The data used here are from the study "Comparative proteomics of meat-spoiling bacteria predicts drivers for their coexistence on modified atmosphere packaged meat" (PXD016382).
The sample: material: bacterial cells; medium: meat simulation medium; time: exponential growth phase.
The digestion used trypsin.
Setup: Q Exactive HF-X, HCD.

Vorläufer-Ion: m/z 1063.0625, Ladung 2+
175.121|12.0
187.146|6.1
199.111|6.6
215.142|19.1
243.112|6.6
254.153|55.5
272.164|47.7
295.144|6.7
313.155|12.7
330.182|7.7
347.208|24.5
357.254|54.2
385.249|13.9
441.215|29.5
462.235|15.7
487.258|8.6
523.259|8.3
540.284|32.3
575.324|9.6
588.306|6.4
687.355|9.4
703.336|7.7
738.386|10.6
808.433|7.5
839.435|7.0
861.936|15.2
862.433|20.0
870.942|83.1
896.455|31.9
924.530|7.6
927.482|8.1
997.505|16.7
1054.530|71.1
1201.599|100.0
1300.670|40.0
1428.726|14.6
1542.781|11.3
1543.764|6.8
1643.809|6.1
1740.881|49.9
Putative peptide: ITGLPTNQVFGTGTYLDTAR
Match confidence: 99%
Alternatives: none
Theoretical neutral mass: 2124.0851 Da
Error: +11.9 ppm
Bonds covered: 17 of 19
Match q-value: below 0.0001
Organism: Leuconostoc gelidum
Order not shown by the fragments: I1-T2, T18-A19
Assignments: 1201.599 y11, 870.942 y16(2+), 1054.530 y10, 254.153 b3-H2O, 357.254 a4, 1740.881 y16, 272.164 b3, 1300.670 y12, 540.284 internal-PTNQV, 896.455 y8, 441.215 internal-PTNQ, 347.208 y3, 862.433 y16-NH3(2+), 215.142 b2, 997.505 y9, 462.235 y4, 861.936 y16-H2O(2+), 1428.726 y13, 385.249 b4, 313.155 internal-PTN, 175.121 y1, 1542.781 y14, 738.386 y6, 575.324 y5, 687.355 internal-PTNQVF, 927.482 y17(2+), 330.182 y3-NH3, 924.530 b9, 808.433 b8-NH3, 839.435 y7, 295.144 internal-PTN-H2O, 199.111 internal-PT, 243.112 internal-NQ, 187.146 a2, 1643.809 y15